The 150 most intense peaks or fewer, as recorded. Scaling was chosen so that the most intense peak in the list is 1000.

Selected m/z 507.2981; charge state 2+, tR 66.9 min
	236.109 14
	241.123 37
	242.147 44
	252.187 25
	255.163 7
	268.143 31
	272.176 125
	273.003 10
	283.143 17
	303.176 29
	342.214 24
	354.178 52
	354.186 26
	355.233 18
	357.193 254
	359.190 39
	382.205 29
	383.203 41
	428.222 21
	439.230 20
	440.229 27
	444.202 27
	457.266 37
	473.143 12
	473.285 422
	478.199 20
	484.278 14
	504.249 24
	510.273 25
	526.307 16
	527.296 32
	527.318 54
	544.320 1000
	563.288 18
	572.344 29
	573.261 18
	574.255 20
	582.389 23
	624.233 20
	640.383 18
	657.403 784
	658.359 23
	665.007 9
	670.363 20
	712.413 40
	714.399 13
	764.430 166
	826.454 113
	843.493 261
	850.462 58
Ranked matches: {"GLWIAGLQR": 0.99}
Formula: C47H76N14O11
Calculated mass: 1012.5818 Da
Mass error: -0.2 ppm
Bond coverage: 5 of 8
From protein: UDP-N-acetylglucosamine--N-acetylmuramyl-(pentapeptide) pyrophosphoryl-undecaprenol N-acetylglucosamine transferase (murG, A5FIY3)
Position in protein: 59-67
Precursor neutral mass: 1012.582 Da
Order not shown by the fragments: G1-L2, G6-L7, Q8-R9
Annotation: 544.320 (y5) | 657.403 (y6) | 473.285 (y4) | 843.493 (y7) | 357.193 (b3) | 826.454 (y7-NH3) | 527.296 (y5-NH3) | 303.176 (y2) | 640.383 (y6-NH3) | 355.233 (int(IAGL))

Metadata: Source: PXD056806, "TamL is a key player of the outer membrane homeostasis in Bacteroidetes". This sample is of Flavobacterium johnsoniae origin. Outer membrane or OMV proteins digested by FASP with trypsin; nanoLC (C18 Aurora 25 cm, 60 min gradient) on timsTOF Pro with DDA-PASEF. Recorded for this sample: medium: CYE medium. Digestion protease: trypsin. Run on timsTOF Pro.